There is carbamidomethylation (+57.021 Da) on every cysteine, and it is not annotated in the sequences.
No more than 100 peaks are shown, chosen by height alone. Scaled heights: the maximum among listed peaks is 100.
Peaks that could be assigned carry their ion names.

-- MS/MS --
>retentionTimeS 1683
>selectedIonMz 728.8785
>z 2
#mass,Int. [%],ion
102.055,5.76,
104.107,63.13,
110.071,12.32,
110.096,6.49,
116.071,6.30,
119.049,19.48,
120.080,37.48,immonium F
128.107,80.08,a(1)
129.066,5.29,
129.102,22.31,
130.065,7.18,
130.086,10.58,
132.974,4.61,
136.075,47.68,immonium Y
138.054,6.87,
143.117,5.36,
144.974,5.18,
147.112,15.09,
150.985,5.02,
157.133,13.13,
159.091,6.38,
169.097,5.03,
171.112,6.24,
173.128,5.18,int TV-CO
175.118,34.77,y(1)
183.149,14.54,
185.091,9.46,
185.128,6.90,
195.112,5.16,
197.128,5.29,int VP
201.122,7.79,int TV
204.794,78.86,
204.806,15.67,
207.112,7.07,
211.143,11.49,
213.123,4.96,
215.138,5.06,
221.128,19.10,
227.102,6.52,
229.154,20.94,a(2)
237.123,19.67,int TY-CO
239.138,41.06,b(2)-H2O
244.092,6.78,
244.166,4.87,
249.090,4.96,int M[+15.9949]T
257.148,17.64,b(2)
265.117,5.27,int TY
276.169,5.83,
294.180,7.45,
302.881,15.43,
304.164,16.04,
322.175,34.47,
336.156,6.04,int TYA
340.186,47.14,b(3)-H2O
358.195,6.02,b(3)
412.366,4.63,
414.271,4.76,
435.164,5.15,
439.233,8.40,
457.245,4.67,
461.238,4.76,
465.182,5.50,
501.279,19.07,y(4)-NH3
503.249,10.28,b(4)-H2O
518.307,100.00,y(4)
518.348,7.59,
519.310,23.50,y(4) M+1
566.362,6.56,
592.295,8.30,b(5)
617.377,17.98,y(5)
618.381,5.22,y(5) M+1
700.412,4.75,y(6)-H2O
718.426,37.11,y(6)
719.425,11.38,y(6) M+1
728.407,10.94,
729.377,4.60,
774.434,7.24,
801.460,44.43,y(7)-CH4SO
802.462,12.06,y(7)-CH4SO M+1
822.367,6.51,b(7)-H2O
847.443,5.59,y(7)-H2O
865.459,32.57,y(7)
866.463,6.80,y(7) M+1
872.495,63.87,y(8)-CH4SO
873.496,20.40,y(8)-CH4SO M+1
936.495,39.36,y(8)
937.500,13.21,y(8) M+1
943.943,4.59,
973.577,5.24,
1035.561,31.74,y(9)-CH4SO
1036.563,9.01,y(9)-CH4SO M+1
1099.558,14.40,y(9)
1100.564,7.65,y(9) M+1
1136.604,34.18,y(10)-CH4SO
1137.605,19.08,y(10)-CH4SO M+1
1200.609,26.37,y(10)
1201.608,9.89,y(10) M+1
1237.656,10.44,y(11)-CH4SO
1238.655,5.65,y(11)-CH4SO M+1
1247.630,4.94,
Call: [+42.0106]-LTTYAM[+15.9949]TVPFVR (probable, 85%)
Modified residues: acetylation on the N-terminus and oxidation on M6
Error: -0.5 ppm
Intensity explained: 63%
Cleavages seen: 8 of 11
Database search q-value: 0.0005
Organism: Mus musculus
Measured neutral mass: 1455.742 Da
Residues the ladder does not order: L1-T2, P9-V11

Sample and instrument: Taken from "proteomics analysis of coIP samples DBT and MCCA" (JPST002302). The sample comes from Mus musculus. Protease for the digest: trypsin. These are HCD spectra acquired on Q Exactive.